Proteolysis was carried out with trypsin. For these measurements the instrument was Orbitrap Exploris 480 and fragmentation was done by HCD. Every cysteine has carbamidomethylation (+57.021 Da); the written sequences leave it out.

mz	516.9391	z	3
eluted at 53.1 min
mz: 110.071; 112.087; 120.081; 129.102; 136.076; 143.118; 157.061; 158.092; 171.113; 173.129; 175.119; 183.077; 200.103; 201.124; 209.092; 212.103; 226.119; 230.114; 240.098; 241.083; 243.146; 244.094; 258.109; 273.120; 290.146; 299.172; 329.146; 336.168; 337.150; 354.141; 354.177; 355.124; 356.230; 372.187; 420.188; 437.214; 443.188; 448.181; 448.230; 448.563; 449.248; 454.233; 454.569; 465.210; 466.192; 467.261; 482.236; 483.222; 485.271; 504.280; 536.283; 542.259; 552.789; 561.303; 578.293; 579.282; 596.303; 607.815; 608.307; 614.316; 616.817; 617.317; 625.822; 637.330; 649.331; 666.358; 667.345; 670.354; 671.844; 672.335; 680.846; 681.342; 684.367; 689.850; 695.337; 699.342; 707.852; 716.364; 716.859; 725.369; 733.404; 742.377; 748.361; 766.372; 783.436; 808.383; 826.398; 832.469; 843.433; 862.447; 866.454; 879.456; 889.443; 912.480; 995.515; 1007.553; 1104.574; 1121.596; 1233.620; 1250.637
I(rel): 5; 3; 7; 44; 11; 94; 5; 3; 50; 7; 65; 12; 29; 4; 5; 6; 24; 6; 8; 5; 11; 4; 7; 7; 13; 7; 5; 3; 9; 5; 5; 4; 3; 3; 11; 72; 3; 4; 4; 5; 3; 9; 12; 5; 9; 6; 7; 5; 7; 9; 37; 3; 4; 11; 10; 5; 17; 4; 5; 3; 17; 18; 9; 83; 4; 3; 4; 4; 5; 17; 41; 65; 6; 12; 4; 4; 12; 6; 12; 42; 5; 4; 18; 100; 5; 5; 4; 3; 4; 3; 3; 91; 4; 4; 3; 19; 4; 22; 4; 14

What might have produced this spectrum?
VAQENKLETVFDR [almost certain, 99%]

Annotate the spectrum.
112.087 Imm-R-NH3, 120.081 Imm-F, 143.118 a2, 158.092 y1-NH3, 171.113 b2, 173.129 int TV-CO, 175.119 y1, 200.103 int AQ, 201.124 int TV, 230.114 int QE-CO, 240.098 int QE-H2O, 243.146 int NK, 244.094 int EN, 258.109 int QE, 273.120 y2-NH3, 290.146 y2, 299.172 b3, 329.146 int AQE, 354.177 int ENK-H2O, 356.230 int NKL, 372.187 int ENK, 420.188 y3-NH3, 437.214 y3, 443.188 int AQEN, 448.230 b8-NH3^2+, 485.271 int ENKL, 504.280 y8^2+, 536.283 y4, 542.259 b5, 552.789 y9-NH3^2+, 561.303 y9^2+, 616.817 y10-H2O^2+, 617.317 y10-H2O^2+ 13C, 625.822 y10^2+, 637.330 y5, 670.354 b6, 680.846 y11-H2O^2+, 681.342 y11-NH3^2+, 689.850 y11^2+, 716.364 y12-H2O^2+, 716.859 y12-NH3^2+, 725.369 y12^2+, 748.361 y6-H2O, 766.372 y6, 783.436 b7, 879.456 y7, 912.480 b8, 995.515 b9-H2O, 1007.553 y8, 1104.574 y9-NH3, 1121.596 y9, 1233.620 y10-NH3, 1250.637 y10